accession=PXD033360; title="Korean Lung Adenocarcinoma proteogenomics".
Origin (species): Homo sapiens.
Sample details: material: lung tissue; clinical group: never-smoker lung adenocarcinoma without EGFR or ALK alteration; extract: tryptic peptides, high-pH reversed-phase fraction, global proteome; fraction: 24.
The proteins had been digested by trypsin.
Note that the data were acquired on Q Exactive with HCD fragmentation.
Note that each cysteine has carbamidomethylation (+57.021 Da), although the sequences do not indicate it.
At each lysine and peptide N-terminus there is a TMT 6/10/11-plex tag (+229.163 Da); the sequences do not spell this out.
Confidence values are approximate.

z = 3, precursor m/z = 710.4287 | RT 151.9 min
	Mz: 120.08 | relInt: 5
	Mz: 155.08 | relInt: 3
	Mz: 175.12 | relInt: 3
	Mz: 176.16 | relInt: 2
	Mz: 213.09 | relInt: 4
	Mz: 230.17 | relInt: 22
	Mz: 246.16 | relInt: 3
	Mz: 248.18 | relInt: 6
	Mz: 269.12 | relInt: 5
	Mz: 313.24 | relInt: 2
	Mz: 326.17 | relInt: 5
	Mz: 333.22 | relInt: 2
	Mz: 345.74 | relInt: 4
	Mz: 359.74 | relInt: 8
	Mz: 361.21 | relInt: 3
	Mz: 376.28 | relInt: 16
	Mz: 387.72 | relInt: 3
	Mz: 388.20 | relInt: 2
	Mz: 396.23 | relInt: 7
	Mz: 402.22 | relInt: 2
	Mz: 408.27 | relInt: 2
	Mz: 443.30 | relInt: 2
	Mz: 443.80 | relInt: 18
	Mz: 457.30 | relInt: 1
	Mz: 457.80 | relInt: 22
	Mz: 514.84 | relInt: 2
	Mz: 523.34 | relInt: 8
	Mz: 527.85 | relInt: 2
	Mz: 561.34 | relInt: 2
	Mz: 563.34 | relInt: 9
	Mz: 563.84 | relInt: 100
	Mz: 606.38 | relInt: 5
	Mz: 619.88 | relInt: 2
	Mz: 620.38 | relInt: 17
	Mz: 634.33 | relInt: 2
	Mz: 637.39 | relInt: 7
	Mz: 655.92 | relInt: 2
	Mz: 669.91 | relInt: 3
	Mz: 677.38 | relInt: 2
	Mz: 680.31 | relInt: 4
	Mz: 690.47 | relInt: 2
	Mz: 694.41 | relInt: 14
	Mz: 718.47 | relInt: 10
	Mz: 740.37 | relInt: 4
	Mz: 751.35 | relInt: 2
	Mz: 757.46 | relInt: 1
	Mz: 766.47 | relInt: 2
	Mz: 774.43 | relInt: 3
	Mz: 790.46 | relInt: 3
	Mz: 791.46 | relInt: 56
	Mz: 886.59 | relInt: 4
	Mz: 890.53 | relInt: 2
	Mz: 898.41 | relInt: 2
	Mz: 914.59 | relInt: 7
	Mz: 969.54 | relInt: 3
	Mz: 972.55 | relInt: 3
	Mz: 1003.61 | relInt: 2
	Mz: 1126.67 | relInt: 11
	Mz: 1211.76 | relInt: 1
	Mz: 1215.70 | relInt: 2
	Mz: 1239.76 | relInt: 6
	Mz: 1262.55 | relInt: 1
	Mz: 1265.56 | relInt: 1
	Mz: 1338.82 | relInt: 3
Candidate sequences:
- MKPVPDLVPGNFK - 99%
PTMs: only the fixed ones
Calculated monoisotopic mass: 2128.2687 Da
Error: -2.1 ppm
Explained intensity: 80%
Cleavages seen: 11 of 12
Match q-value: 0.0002
Source protein: Fibrinogen alpha chain (FGA, P02671)
Position in protein: 226-238
Species: Homo sapiens
What each peak is:
mz,ion
376.28,y1
523.34,y2
637.39,y3
694.41,y4
791.46,y5
396.23,y5(2+)
890.53,y6
1003.61,y7
1215.70,y9
361.21,b1
718.47,b2
359.74,b2(2+)
408.27,b3(2+)
914.59,b4
457.80,b4(2+)
1126.67,b6
563.84,b6(2+)
1239.76,b7
620.38,b7(2+)
1338.82,b8
669.91,b8(2+)
677.38,y4-17
774.43,y5-17
387.72,y5-17(2+)
333.22,a1
690.47,a2
886.59,a4
1211.76,a7
155.08,PG internal
213.09,PD internal
269.12,PGN internal
326.17,PDL internal
120.08,immonium F
230.17,intact tag
Probably co-isolated: GDYDAFFEAR, 2+, precursor 710.34. Ions: y1 175.12, y2 246.16, b2 402.22, b4 680.31, y6 740.37, b5 751.35, b6 898.41